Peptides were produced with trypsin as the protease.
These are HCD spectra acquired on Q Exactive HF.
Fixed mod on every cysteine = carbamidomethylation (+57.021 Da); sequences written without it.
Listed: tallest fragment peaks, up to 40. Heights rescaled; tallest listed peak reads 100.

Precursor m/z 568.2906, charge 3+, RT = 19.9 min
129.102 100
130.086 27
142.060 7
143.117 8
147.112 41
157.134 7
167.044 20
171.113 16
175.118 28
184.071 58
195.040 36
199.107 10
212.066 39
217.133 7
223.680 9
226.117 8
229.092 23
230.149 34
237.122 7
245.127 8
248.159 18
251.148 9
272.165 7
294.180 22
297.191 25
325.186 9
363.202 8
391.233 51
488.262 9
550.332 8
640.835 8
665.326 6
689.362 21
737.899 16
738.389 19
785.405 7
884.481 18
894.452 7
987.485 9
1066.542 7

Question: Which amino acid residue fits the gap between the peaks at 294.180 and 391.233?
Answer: Gap 97.053: proline (P), residue mass 97.053.

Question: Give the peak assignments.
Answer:
m/z 147.112: y1
m/z 294.180: y2
m/z 391.233: y3
m/z 1066.542: y9
m/z 640.835: y11²⁺
m/z 689.362: y12²⁺
m/z 737.899: y13²⁺
m/z 229.092: b2
m/z 129.102: y1-H2O
m/z 130.086: y1-NH3
m/z 363.202: y6-H2O²⁺
m/z 212.066: b2-NH3

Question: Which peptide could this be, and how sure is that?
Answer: NNPPTLEGHHSKPFK
Reliability: 0.99
Competing matches: none in contention